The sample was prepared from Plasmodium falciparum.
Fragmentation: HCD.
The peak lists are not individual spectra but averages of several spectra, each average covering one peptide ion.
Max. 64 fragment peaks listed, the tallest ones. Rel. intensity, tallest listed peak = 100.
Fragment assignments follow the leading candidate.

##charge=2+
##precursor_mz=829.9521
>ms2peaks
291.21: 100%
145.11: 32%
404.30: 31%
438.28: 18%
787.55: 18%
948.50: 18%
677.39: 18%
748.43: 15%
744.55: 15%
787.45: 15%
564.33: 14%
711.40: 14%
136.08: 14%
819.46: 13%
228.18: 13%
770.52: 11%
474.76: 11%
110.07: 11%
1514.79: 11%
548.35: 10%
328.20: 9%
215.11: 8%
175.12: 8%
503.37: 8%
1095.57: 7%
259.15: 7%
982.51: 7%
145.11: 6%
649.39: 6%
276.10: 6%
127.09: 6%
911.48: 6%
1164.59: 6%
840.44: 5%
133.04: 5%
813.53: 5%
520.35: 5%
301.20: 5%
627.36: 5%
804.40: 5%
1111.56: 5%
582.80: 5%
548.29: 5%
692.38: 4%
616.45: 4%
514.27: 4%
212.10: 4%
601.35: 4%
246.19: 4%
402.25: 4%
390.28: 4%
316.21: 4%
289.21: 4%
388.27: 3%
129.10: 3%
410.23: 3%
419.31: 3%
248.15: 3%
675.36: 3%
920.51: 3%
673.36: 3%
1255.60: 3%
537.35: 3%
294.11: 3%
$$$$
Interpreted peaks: 291.21 y1 +K[+144.1021] | 404.30 y2 +I | 564.33 y3 +C[+57.0215] | 711.40 y4 +F | 840.44 y5 +E | 911.48 y6 +A | 982.51 y7 +A | 1111.56 y8 +E | 692.38 y9 2+ +K[+144.1021] | 548.35 b2 +[+144.1021]-MK[+144.1021] | 677.39 b3 +E | 748.43 b4 +A | 819.46 b5 +A | 410.23 b5 2+ | 948.50 b6 +E | 474.76 b6 2+ | 1095.57 b7 +F | 548.29 b7 2+ | 1255.60 b8 +C[+57.0215] | 248.15 a1 | 520.35 a2 | 649.39 a3 | 920.51 a6 | 402.25 int K[+144.1021]E | 133.04 immonium C(cam) | 145.11 whole tag
Possible peptides: {"[+144.1021]-MK[+144.1021]EAAEFC[+57.0215]IK[+144.1021]": "99%"}
Modifications: an iTRAQ 4-plex tag on the N-terminus, an iTRAQ 4-plex tag on K2, carbamidomethylation on C8 and an iTRAQ 4-plex tag on K10
Protein match: Adenosine deaminase (ADA, Q8IJA9)
Residues whose order the peaks leave open: none